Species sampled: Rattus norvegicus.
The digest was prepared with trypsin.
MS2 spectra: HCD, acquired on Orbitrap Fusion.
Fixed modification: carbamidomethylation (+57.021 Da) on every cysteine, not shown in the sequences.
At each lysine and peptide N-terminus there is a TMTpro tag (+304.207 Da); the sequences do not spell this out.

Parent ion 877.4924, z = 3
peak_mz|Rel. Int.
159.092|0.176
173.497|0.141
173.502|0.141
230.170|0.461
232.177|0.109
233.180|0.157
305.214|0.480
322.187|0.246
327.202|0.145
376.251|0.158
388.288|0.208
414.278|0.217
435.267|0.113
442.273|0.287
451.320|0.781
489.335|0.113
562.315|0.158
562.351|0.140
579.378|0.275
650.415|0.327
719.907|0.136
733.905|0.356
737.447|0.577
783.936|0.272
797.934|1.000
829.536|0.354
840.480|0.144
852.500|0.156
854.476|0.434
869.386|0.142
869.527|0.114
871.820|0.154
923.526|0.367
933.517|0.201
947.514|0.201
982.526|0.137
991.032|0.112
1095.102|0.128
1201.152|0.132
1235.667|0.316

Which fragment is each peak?
159.092 -> imm. W, 305.214 -> cleaved tag, 414.278 -> a1, 435.267 -> b5^2, 442.273 -> b1, 451.320 -> y1, 562.351 -> y2-17, 579.378 -> y2, 650.415 -> y3, 733.905 -> b11^2, 737.447 -> y4, 797.934 -> b12^2, 852.500 -> b5-17, 854.476 -> b13^2, 869.527 -> b5, 871.820 -> p-17^3, 923.526 -> y5, 947.514 -> b14^2, 982.526 -> b15-17^2, 991.032 -> b15^2, 1095.102 -> y17^2

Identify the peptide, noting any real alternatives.
HGTLRPGVTNEQLWSAQK (0.99)

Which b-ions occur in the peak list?
b1, b5, b11, b12, b13, b14 and b15.

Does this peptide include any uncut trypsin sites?
None were missed.